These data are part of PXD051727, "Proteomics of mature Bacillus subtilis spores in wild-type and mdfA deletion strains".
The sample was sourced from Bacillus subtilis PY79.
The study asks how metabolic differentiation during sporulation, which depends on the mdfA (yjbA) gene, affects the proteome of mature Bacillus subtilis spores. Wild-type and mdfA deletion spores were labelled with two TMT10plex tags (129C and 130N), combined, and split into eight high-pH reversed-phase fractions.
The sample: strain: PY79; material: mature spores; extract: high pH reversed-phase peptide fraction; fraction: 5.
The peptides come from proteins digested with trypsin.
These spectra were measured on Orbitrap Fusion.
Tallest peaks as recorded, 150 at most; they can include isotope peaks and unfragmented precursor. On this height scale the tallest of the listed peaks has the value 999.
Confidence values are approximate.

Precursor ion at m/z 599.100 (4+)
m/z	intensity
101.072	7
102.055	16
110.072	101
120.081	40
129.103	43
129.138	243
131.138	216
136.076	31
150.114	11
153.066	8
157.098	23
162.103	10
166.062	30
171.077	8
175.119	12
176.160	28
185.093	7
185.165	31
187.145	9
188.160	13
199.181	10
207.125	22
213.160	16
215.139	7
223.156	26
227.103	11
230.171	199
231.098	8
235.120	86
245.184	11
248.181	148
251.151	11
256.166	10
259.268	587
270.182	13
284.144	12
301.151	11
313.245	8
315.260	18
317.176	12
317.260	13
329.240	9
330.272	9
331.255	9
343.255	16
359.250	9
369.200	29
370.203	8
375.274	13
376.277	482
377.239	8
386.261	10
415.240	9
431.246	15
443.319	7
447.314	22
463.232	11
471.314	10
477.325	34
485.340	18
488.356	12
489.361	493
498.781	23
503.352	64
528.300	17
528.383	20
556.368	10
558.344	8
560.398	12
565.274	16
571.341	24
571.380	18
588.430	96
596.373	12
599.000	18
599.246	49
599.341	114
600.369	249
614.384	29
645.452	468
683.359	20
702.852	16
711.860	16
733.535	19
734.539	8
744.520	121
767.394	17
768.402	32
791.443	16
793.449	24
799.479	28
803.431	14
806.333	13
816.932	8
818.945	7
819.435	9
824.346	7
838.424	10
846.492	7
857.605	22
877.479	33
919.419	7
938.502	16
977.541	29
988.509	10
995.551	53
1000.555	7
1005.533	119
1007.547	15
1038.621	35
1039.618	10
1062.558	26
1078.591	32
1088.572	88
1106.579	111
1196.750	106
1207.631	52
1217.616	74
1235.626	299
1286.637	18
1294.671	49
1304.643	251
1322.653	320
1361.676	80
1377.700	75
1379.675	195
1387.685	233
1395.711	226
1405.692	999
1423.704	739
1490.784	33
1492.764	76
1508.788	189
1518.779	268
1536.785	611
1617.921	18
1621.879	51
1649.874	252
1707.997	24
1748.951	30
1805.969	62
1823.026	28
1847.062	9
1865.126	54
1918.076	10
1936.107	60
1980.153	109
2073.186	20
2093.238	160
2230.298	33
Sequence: [TMT6plex]-VRDGYGQTESTLLVGVLK[TMT6plex] (very strong)
Mods: a TMT 6/10/11-plex tag on the N-terminus and a TMT 6/10/11-plex tag on K18
Matched intensity: 66%
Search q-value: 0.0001
Order not fixed by the main ion series: D3-G6
Labelled peaks: 101.07 immonium Q, 102.06 immonium E, 129.10 int VG-CO, 129.14 reporter, 131.14 reporter, 136.08 immonium Y, 157.10 int VG, 185.17 int LV-CO, 187.15 int TL-CO, 213.16 int LV, 215.14 int TL, 230.17 intact tag, 231.10 int TE, 245.18 y2(2+), 256.17 int VGV, 270.18 int LVG, 329.24 b1, 359.25 y1-NH3, 376.28 y1, 485.34 b2, 489.36 y2, 571.38 y9-NH3(2+), 588.43 y3, 645.45 y4, 744.52 y5, 803.43 b5-NH3, 816.93 b13-NH3(2+), 857.61 y6, 877.48 b6, 977.54 a7, 988.51 b7-NH3, 1000.56 b17-H2O(2+), 1005.53 b7, 1078.59 a8, 1088.57 b8-H2O, 1106.58 b8, 1207.63 a9, 1217.62 b9-H2O, 1235.63 b9, 1294.67 a10, 1304.64 b10-H2O, 1322.65 b10, 1395.71 a11, 1405.69 b11-H2O, 1423.70 b11, 1508.79 a12, 1518.78 b12-H2O, 1536.79 b12, 1621.88 a13, 1649.87 b13, 1748.95 b14, 1805.97 b15